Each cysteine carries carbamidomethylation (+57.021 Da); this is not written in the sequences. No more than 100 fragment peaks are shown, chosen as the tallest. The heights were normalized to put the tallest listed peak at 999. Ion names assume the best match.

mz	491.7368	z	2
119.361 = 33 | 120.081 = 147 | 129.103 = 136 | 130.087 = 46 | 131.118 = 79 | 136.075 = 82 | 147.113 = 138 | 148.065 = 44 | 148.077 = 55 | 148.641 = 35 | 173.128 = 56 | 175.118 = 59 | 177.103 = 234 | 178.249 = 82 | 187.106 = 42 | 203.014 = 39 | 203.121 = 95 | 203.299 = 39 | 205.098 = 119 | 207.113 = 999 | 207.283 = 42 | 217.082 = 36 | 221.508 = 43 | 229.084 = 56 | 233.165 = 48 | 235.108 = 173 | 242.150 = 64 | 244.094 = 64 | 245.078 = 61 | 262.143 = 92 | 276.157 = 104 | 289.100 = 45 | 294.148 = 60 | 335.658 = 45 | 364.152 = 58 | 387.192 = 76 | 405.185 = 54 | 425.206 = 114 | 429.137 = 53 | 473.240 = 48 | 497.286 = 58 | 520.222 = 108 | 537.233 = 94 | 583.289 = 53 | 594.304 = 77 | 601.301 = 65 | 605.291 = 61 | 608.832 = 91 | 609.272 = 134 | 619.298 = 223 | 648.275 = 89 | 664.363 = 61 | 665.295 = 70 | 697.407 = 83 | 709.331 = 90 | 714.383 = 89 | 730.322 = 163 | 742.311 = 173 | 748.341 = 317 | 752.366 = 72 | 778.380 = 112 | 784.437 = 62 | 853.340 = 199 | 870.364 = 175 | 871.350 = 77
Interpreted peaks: 177.103 (a(2)) | 120.081 (imm F) | 147.113 (y(1)) | 129.103 (y(1)-H2O) | 205.098 (b(2)) | 778.380 (y(6)) | 537.233 (y(4)) | 648.275 (y(5)-NH3) | 714.383 (y(6)-CH4SO) | 665.295 (y(5)) | 294.148 (y(2)) | 405.185 (y(3)-NH3) | 473.240 (y(4)-CH4SO) | 130.087 (y(1)-NH3)
Suggested sequence: GFLQDQM[Oxidation]K
Estimated confidence: 99%
Modified residues: oxidation on M7; Elemental formula: C42H67N11O14S; Bond coverage: 5 of 7; From protein: Eukaryotic translation initiation factor 5B (iffb-1, G5EGT7); Organism: Caenorhabditis elegans; Observed mass: 981.459 Da; Order not shown by the fragments: G1-F2, D5-Q6

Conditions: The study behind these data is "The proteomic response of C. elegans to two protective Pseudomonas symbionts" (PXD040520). Sample organism: Caenorhabditis elegans. Sample conditions: material: whole body; genotype: wild type; treatment: Escherichia coli OP50 (control); time: 12 h post L4 (young adult); medium: peptone-free medium plates. The enzyme used for digestion was trypsin. Fragment spectra were generated by HCD and measured on Orbitrap Fusion Lumos.